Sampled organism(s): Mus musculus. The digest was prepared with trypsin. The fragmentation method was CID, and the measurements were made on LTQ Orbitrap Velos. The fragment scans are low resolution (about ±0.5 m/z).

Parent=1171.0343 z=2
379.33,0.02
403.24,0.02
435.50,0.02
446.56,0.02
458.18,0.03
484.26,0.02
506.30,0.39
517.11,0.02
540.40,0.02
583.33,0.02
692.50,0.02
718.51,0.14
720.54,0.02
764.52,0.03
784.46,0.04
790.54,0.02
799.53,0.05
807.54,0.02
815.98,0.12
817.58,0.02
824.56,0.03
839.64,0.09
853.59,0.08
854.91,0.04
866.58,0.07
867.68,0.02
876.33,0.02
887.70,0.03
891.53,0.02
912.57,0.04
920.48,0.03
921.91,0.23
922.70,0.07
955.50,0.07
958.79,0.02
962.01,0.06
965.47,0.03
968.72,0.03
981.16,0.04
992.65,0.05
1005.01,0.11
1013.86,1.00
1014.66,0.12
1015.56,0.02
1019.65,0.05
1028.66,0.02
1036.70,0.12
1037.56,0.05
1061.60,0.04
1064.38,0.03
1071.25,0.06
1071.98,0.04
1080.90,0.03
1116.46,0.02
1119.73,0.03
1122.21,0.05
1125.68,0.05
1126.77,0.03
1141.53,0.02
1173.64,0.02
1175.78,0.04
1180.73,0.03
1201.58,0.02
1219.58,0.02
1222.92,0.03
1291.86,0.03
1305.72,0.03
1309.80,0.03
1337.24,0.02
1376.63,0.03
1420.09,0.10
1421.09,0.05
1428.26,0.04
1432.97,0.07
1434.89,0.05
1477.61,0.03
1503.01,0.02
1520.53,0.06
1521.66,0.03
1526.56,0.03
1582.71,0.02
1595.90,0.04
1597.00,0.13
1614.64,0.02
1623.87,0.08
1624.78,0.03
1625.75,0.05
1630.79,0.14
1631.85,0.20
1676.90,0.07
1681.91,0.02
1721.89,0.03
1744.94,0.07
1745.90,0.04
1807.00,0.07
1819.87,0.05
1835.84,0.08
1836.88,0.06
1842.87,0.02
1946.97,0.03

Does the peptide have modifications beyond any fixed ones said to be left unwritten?
Yes; a heavy SILAC label on R22.

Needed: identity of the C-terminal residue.
It is arginine (R).

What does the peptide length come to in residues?
Number of residues: 22.

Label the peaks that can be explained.
506.30	y4
718.51	y6
790.54	b8-H2O
815.98	y15++
891.53	b9-H2O
1013.86	y19++
1019.65	y9-NH3
1036.70	y9
1037.56	y9 13C
1173.64	y10
1305.72	b13
1595.90	a16
1623.87	b16
1624.78	b16 13C
1630.79	y15
1744.94	y16
1745.90	y16 13C
1835.84	b18
1836.88	b18 13C

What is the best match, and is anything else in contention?
LSDPSPNPTGSDHNGFPDSSFR[+10.0083] - high, 99%